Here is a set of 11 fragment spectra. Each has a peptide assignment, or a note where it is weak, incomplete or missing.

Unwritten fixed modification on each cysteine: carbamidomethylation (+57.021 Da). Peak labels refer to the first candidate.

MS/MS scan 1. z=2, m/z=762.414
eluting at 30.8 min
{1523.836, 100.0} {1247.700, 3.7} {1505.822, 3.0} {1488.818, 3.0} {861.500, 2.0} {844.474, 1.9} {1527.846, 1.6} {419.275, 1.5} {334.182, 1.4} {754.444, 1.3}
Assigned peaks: {"b3+": 334.18, "y8-NH3+": 844.47, "y8+": 861.50}
Peptide: YIGLSEASASTIRR
Posterior probability: 60%
Alternatives: anything else 40%
Precursor neutral mass: 1522.813 Da

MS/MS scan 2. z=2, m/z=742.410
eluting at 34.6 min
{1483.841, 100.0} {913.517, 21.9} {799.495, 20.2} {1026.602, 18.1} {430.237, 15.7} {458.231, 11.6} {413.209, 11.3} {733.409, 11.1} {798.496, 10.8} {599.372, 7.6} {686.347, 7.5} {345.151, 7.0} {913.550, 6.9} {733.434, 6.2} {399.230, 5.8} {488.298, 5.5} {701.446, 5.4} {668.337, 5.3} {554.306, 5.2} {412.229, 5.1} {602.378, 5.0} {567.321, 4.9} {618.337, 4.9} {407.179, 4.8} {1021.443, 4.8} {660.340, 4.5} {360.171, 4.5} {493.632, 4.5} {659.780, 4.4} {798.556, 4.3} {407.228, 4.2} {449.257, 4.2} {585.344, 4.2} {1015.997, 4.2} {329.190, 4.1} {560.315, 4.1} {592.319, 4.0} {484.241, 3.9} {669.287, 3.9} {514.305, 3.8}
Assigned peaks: {"b4+": 345.15, "int. GLID": 399.23, "a5+": 430.24, "b5+": 458.23, "y5-NH3+": 585.34, "y5+": 602.38, "b7-H2O+": 668.34, "b7+": 686.35, "y6+": 701.45, "parent-H2O++": 733.41, "y7+": 798.50, "y8+": 913.52, "y9+": 1026.60}
Peptide: ASEGLIDPVIGREK
Posterior probability: 60%
Alternatives: anything else 40%
Precursor neutral mass: 1482.805 Da

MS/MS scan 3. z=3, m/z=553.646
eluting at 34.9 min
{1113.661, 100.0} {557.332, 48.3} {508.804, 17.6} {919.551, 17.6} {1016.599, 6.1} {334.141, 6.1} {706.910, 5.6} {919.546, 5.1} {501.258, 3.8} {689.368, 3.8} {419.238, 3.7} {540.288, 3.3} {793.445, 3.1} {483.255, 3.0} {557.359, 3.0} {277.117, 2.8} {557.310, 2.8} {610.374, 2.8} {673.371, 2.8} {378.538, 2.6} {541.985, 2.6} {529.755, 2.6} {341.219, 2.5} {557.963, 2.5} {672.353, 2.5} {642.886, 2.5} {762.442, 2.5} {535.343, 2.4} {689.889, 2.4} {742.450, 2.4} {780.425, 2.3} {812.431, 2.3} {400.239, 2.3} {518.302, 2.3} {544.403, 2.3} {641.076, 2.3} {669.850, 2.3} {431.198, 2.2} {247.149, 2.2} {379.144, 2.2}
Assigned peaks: {"b2+": 247.15, "int. FEG": 334.14, "y8++": 508.80, "y4+": 544.40, "y9++": 557.33, "y12++": 706.91, "y7+": 919.55, "y8+": 1016.60, "y9+": 1113.66}
Peptide: VFEGIPPPYDKIKR
Posterior probability: 90%
Modified residues: none; Chemical formula: C79H123N19O20; Share of listed intensity explained: 66%; Precursor neutral mass: 1657.916 Da

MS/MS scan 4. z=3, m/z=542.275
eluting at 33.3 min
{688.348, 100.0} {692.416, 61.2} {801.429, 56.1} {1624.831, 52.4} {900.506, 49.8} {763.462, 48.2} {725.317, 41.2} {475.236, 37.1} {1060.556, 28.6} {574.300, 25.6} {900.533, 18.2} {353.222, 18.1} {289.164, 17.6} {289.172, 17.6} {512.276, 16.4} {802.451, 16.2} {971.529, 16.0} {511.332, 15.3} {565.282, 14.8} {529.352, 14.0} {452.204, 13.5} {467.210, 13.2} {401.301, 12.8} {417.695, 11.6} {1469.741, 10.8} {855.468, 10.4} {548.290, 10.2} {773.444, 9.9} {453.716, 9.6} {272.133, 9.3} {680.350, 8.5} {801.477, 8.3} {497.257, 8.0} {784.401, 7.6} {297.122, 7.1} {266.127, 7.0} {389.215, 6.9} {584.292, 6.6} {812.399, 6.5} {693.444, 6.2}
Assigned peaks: {"b2+": 266.13, "b8++": 467.21, "y4+": 529.35, "b5+": 565.28, "y11++": 680.35, "y5+": 692.42, "b6+": 725.32, "y6+": 763.46, "y7+": 900.51, "y8+": 1060.56, "y12-H2O+": 1469.74, "parent+": 1624.83}
Peptide: HQADICHAYQILR
Posterior probability: 45%
Alternatives: HQADICHAYQLLR 45%
The I/L forms fit the peaks equally well.
Precursor neutral mass: 1623.803 Da

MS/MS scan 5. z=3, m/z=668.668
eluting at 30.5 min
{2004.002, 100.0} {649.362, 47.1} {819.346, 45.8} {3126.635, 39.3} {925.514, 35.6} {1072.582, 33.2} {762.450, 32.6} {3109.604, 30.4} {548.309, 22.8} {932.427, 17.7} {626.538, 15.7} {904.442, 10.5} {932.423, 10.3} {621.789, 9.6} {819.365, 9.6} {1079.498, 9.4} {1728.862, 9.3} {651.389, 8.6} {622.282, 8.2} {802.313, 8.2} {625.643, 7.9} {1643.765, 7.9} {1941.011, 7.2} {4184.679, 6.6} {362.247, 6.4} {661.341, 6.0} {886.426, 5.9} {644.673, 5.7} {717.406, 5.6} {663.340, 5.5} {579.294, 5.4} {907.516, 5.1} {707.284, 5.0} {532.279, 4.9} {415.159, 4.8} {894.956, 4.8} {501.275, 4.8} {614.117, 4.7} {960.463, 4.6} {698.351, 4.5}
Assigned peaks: {"y3+": 362.25, "y5+": 548.31, "b10++": 621.79, "y6+": 649.36, "y7+": 762.45, "b7-NH3+": 802.31, "b7+": 819.35, "y8-H2O+": 907.52, "y8+": 925.51, "b8+": 932.42, "y9+": 1072.58, "b9+": 1079.50, "y15+": 1728.86, "parent+": 2004.00}
Peptide: M[Oxidation]KEGQNDIFYITGESKK
Posterior probability: 90%
Modified residues: oxidation on M1; Chemical formula: C87H138N22O30S; Share of listed intensity explained: 61%; Precursor neutral mass: 2002.982 Da

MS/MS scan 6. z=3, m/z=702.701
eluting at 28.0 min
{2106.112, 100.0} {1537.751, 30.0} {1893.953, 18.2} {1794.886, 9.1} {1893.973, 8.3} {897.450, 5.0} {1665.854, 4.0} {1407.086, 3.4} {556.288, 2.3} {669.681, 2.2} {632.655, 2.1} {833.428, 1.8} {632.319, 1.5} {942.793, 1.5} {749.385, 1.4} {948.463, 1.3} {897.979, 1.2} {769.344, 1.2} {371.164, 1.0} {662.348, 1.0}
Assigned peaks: {"y6+": 662.35, "y18+++": 669.68, "y7+": 749.39, "y15++": 833.43, "y14+": 1537.75, "y15+": 1665.85, "y16+": 1794.89, "y17+": 1893.95, "parent+": 2106.11}
Peptide: VIVEKPFGRDSESSGELTR
Posterior probability: 90%
Modified residues: none; Chemical formula: C90H148N26O32; Share of listed intensity explained: 85%; Precursor neutral mass: 2105.081 Da

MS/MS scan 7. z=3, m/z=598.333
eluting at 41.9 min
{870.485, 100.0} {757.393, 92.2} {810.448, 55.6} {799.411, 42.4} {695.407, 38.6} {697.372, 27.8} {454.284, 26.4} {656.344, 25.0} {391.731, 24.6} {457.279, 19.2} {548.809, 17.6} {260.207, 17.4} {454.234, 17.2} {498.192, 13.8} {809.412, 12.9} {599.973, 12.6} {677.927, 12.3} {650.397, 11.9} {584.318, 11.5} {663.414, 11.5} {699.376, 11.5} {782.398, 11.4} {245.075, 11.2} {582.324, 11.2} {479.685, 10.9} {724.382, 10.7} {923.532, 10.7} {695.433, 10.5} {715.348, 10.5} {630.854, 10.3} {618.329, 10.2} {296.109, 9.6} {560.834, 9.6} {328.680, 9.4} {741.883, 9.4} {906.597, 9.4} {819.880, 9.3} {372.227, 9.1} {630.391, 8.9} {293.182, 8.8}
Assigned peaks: {"y6++": 328.68, "int. PENL": 454.23, "y4+": 454.28, "y6+": 656.34, "y7+": 757.39, "b7+": 810.45, "y8+": 870.49, "b8+": 923.53}
Peptide: DIKPENLLLTSDGHIK
Posterior probability: 90%
Modified residues: none; Chemical formula: C79H133N21O26; Share of listed intensity explained: 42%; Precursor neutral mass: 1791.977 Da

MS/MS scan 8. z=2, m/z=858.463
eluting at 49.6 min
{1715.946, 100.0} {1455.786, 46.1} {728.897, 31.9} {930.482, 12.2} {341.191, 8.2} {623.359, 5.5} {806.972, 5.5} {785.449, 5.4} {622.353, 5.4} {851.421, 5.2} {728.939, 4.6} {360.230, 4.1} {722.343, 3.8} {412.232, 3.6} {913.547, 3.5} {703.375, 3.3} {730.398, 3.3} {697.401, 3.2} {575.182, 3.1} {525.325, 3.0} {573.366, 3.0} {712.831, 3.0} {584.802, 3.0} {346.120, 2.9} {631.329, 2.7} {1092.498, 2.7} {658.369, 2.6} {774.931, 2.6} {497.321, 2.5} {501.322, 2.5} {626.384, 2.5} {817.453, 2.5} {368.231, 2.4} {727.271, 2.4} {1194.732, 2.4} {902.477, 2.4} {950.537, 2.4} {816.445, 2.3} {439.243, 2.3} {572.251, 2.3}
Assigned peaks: {"y4+": 360.23, "y12++": 622.35, "y7+": 703.38, "b7+": 785.45, "y8+": 816.45, "y14+": 1455.79, "parent+": 1715.95}
Peptide: FLPDKAIDLVDEAAAK
Posterior probability: 90%
Modified residues: none; Chemical formula: C78H126N18O25; Share of listed intensity explained: 53%; Precursor neutral mass: 1714.911 Da

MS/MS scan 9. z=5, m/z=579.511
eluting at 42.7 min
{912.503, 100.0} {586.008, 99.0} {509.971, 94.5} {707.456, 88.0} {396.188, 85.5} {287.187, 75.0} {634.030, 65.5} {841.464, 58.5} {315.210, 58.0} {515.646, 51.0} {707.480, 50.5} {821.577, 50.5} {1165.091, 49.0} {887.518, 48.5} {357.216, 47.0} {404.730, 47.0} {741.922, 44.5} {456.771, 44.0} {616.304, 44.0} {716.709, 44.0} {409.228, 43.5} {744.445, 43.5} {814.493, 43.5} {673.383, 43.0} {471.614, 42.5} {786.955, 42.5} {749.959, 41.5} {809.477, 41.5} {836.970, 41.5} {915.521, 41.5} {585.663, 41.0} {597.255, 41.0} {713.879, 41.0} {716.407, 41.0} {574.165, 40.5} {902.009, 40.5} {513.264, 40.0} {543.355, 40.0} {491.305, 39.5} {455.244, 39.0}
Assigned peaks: {"y3+": 315.21, "b9++": 543.36, "b6+": 707.46, "b15-NH3++": 836.97, "y7+": 841.46, "y8+": 912.50, "b20++": 1165.09}
Peptide: RPLVLQLHKTEDGTTEYAEFLHAPK
Posterior probability: 60%
Alternatives: anything else 40%
Precursor neutral mass: 2892.519 Da

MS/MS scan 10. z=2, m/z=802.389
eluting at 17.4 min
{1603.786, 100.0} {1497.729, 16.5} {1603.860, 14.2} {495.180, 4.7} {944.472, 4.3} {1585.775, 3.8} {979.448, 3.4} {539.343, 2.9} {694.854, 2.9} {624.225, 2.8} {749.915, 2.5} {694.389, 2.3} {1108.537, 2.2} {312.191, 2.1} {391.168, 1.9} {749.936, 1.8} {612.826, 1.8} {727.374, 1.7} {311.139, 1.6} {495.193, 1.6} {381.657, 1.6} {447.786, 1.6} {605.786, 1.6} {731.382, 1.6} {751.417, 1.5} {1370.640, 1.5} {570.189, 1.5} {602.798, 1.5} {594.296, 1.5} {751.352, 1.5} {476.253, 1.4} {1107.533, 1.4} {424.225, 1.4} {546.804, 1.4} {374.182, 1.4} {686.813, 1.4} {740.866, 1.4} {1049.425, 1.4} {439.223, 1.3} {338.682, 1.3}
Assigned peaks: {"b4+": 495.18, "y4+": 539.34, "y11++": 612.83, "b5+": 624.23}
Peptide: SEYDESGPSIVHRK
Posterior probability: 90%
Modified residues: none; Chemical formula: C68H106N20O25; Share of listed intensity explained: 6%; Protein match: Actin-7 (ACT7, P53492); Precursor neutral mass: 1602.763 Da

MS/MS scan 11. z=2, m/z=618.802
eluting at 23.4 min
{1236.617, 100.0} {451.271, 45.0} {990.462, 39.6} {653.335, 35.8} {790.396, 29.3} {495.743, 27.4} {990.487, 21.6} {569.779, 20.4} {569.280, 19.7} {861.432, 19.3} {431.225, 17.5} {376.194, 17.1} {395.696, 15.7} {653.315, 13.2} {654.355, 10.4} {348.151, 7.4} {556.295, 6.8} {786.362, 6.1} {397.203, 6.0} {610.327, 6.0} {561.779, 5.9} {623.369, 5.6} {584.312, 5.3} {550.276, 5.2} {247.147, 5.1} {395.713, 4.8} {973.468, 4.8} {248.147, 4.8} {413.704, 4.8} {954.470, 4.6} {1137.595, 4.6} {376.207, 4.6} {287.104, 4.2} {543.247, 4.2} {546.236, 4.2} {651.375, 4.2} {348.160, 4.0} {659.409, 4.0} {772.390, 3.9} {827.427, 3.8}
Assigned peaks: {"b2+": 247.15, "int. FEA": 348.16, "b3+": 376.19, "y6++": 395.70, "y7++": 431.23, "y3+": 451.27, "y8++": 495.74, "y9++": 569.28, "y9++ isotope": 569.78, "b6-H2O+": 653.32, "y5+": 653.34, "y6-H2O+": 772.39, "b7+": 786.36, "y6+": 790.40, "y7+": 861.43, "y8-NH3+": 973.47, "y8+": 990.46, "parent+": 1236.62}
Peptide: VFEAHSDYIR
Posterior probability: 99%
Modified residues: none; Chemical formula: C56H81N15O17; Share of listed intensity explained: 76%; Precursor neutral mass: 1235.589 Da

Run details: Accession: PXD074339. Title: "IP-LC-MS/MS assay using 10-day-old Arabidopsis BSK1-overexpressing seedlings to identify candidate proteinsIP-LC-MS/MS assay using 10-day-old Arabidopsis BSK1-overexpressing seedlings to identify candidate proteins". Species of origin: Arabidopsis thaliana. The study seeks proteins that interact with the kinase BSK1 in Arabidopsis. Conditions of this sample: material: seedlings; time: 10 days; extract: anti-GFP immunoprecipitation. Digestion enzyme: trypsin. Measured on timsTOF Pro (CID).